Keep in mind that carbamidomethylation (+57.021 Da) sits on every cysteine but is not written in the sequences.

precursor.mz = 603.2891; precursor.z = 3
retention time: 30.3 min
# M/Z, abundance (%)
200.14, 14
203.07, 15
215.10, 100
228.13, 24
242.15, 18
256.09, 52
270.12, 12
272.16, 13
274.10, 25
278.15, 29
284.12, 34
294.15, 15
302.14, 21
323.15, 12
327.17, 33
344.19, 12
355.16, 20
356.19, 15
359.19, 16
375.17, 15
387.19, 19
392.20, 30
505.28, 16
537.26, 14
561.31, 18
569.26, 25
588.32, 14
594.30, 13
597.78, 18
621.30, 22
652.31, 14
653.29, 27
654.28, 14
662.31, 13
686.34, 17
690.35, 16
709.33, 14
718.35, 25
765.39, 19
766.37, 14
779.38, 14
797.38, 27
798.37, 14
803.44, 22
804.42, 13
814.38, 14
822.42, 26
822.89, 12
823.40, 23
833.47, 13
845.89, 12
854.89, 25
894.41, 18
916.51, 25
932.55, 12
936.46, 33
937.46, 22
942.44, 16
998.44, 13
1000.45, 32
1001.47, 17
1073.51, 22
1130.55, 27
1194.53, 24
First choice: VDSALQGHGQYM[+15.9949]LNMK
Certainty: confident
PTMs: oxidation on M12; Elemental formula: C76H122N22O25S2; Theoretical neutral mass: 1806.8393 Da; Matched intensity: 52%; Observed mass: 1806.845 Da; Stretches of unproven order: L5-Q6, G9-Y11, M15-K16
Fragment matches: 215.10: b2, 272.16: internal SAL, 278.15: y2, 284.12: b3-H2O, 302.14: b3, 323.15: internal QGH, 355.16: b4-H2O, 375.17: y3-NH3, 387.19: internal DSAL, 392.20: y3, 505.28: y4, 537.26: y9-CH4SO^2+, 569.26: y9^2+, 588.32: y5-CH4SO, 597.78: y10^2+, 652.31: y5, 653.29: y11-NH3^2+, 686.34: y12-CH4SO^2+, 718.35: y12^2+, 797.38: y14^2+, 798.37: y6-NH3, 822.89: y15-CH4SO^2+, 823.40: y15-CH4SO^2+ M+1, 845.89: y15-H2O^2+, 854.89: y15^2+, 936.46: y8-CH4SO, 1000.45: y8, 1130.55: y10-CH4SO, 1194.53: y10

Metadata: Taxonomy: Galleria mellonella. Conditions of this sample: material: saliva; time: larva; medium: beeswax. Enzymatic digestion was performed using trypsin. Spectra from Q Exactive HF.